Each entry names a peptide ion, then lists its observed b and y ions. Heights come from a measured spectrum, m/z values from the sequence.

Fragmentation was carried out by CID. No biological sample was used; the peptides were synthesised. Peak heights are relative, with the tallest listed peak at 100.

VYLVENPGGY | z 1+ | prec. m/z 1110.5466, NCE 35
376.223;8 [b(3)+]
393.177;46 [y(4)+]
475.292;7 [b(4)+]
507.220;38 [y(5)+]
604.334;5 [b(5)+]
636.262;17 [y(6)+]
718.377;100 [b(6)+]
735.331;13 [y(7)+]
815.430;11 [b(7)+]
848.415;20 [y(8)+]
872.451;17 [b(8)+]
929.473;43 [b(9)+]
1011.478;2 [y(9)+]

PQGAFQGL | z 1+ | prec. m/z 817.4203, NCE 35
283.140;11 [b(3)+]
317.182;4 [y(3)+]
354.177;30 [b(4)+]
464.250;10 [y(4)+]
501.246;38 [b(5)+]
535.287;3 [y(5)+]
592.309;17 [y(6)+]
629.304;100 [b(6)+]
686.326;15 [b(7)+]
720.367;8 [y(7)+]

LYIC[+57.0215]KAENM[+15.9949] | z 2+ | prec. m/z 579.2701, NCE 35
277.155;58 [b(2)+]
280.096;14 [y(2)+]
339.686;2 [b(5)++]
390.239;14 [b(3)+]
409.139;4 [y(3)+]
439.726;5 [b(7)++]
441.196;62 [y(7)++]
480.176;8 [y(4)+]
496.747;2 [b(8)++]
522.728;19 [y(8)++]
550.269;13 [b(4)+]
608.271;16 [y(5)+]
678.364;6 [b(5)+]
749.401;9 [b(6)+]
768.302;60 [y(6)+]
878.444;20 [b(7)+]
881.386;100 [y(7)+]
992.487;12 [b(8)+]
1044.449;2 [y(8)+]

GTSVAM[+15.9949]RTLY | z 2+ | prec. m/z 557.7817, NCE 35
182.081;19 [y(1)+]
295.165;14 [y(2)+]
345.177;3 [b(4)+]
396.213;3 [y(3)+]
410.703;9 [b(8)++]
416.214;2 [b(5)+]
435.231;9 [y(7)++]
467.245;100 [b(9)++]
478.747;14 [y(8)++]
529.271;12 [y(9)++]
552.314;7 [y(4)+]
699.349;12 [y(5)+]
719.350;7 [b(7)+]
770.387;28 [y(6)+]
820.398;21 [b(8)+]
869.455;5 [y(7)+]
933.482;43 [b(9)+]
956.487;3 [y(8)+]

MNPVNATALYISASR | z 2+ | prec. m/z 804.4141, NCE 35
246.091;2 [b(2)+]
262.151;1 [y(2)+]
333.188;4 [y(3)+]
420.220;12 [y(4)+]
440.748;1 [y(8)++]
442.212;4 [b(4)+]
533.304;11 [y(5)+]
556.255;2 [b(5)+]
627.292;8 [b(6)+]
681.872;100 [y(13)++]
696.367;21 [y(6)+]
728.340;4 [b(7)+]
738.894;4 [y(14)++]
809.452;12 [y(7)+]
880.489;16 [y(8)+]
912.461;7 [b(9)+]
981.536;23 [y(9)+]
1052.573;13 [y(10)+]
1075.524;5 [b(10)+]
1166.616;25 [y(11)+]
1188.608;9 [b(11)+]
1265.685;2 [y(12)+]
1275.640;4 [b(12)+]
1362.738;17 [y(13)+]